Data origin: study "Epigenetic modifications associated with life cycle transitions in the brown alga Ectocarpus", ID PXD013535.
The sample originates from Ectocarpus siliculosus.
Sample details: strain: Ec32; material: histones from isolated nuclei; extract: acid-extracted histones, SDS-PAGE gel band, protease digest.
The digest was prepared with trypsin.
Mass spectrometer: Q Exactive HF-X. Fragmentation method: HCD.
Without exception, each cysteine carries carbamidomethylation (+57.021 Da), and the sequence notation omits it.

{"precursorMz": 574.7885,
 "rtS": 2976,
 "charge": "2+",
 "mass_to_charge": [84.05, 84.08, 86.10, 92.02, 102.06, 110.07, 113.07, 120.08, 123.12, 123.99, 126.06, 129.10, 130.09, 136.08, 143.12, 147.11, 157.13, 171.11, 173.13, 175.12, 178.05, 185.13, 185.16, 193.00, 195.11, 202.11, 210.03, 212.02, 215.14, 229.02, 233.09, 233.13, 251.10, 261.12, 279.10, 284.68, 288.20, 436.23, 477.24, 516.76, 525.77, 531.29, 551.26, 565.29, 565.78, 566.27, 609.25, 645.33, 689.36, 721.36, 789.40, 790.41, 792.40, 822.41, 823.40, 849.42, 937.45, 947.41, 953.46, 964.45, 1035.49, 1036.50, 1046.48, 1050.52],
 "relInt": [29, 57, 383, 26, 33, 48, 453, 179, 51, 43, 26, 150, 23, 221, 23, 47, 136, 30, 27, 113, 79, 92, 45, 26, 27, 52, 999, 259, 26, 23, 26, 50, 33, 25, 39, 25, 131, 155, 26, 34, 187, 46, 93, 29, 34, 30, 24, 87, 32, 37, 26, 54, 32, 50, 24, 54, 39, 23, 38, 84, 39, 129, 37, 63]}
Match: LADGFNGADLR [confident, 99%]
Chemical formula: C49H77N15O17; From protein: AAA+ ATPase domain-containing protein (Esi_0098_0041, D7G9F8); Position in protein: 339-349; Precursor neutral mass: 1147.562 Da; Residues whose order the peaks leave open: G7-D9
Assigned peaks: 86.10 = immonium L/I; 120.08 = immonium F; 157.13 = a2; 288.20 = y2; 175.12 = y1; 185.13 = b2; 645.33 = y6; 964.45 = y9; 849.42 = y8; 531.29 = y5; 1035.49 = y10; 565.78 = p-H2O++; 792.40 = y7; 566.27 = p-NH3++; 947.41 = y9-NH3